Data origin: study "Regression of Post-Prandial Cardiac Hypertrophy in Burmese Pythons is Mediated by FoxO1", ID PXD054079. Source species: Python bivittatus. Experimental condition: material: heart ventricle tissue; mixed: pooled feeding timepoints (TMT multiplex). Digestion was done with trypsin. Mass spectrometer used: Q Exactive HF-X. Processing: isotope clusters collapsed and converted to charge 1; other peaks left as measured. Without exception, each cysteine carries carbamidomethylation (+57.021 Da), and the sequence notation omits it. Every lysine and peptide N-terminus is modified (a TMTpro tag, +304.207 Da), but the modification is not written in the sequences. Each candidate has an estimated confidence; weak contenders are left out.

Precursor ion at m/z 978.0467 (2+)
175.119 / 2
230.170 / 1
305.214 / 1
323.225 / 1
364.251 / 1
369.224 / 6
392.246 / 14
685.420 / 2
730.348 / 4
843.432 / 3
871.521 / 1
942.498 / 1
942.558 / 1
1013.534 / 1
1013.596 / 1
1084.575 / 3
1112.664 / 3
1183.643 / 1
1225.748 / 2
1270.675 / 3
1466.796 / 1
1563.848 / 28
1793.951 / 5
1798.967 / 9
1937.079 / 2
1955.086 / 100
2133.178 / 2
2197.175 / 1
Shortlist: {"SPPVSVAAVLPAGGSGER": 0.99}
Molecular formula: C79[13C]7H144N22[15N]2O27
Monoisotopic mass: 1954.0808 Da
Precursor mass error: -1.0 ppm
Share of listed intensity explained: 87%
Bonds covered: 10 of 17
Precursor neutral mass: 1954.079 Da
Peak identities:
175.119 / 2 <y1>
230.170 / 1 <?>
305.214 / 1 <intact tag>
323.225 / 1 <?>
364.251 / 1 <a1>
369.224 / 6 <?>
392.246 / 14 <b1>
685.420 / 2 <b4>
730.348 / 4 <y8>
843.432 / 3 <y9>
871.521 / 1 <b6>
942.498 / 1 <y10>
942.558 / 1 <b7>
1013.534 / 1 <y11>
1013.596 / 1 <b8>
1084.575 / 3 <y12>
1112.664 / 3 <b9>
1183.643 / 1 <y13>
1225.748 / 2 <b10>
1270.675 / 3 <y14>
1466.796 / 1 <y16>
1563.848 / 28 <y17>
1793.951 / 5 <?>
1798.967 / 9 <?>
1937.079 / 2 <?>
1955.086 / 100 <precursor>
2133.178 / 2 <?>
2197.175 / 1 <?>